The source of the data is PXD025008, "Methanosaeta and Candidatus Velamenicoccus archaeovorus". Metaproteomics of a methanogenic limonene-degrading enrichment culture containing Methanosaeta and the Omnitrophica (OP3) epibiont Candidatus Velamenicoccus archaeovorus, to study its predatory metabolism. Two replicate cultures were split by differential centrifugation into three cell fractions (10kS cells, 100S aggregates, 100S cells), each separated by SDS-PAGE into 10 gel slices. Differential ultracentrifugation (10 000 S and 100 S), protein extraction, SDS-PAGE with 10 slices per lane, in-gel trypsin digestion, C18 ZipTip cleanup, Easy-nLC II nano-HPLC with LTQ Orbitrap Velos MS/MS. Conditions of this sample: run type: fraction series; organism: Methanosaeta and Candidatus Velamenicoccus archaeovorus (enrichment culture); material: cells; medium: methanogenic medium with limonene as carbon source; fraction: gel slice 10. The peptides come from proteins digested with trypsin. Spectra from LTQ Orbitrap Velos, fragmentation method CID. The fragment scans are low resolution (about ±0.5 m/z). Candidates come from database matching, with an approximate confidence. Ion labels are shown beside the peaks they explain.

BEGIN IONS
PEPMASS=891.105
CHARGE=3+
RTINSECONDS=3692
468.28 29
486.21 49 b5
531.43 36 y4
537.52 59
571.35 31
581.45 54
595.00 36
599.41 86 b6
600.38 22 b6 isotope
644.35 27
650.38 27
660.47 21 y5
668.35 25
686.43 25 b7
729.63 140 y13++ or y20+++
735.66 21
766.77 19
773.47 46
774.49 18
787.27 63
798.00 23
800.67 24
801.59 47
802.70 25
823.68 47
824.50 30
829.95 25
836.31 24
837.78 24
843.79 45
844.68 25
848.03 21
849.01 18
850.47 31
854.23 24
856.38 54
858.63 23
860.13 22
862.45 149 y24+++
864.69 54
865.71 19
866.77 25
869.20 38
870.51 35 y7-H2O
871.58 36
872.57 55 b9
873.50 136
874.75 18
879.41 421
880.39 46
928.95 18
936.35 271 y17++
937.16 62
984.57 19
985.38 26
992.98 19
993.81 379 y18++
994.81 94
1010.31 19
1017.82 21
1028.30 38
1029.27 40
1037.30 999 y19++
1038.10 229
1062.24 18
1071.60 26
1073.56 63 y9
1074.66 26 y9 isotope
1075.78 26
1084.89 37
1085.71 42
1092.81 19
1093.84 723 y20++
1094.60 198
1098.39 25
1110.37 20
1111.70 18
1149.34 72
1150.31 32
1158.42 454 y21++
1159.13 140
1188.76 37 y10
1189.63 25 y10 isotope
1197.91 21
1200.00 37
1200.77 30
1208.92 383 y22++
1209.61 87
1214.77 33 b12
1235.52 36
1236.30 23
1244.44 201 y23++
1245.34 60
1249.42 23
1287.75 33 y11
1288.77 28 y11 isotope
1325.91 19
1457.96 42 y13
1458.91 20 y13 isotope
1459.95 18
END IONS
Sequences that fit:
1) SPATELSDANLDGIVDGKDIEQVER: 99%
Mods: none
Formula: C111H183N31O45
Calculated monoisotopic mass: 2670.2984 Da
Matched intensity: 56%
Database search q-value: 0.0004
Measured neutral mass: 2670.293 Da
Residues whose order the peaks leave open: N10-D12, G13-I14, G17-I20, Q22-R25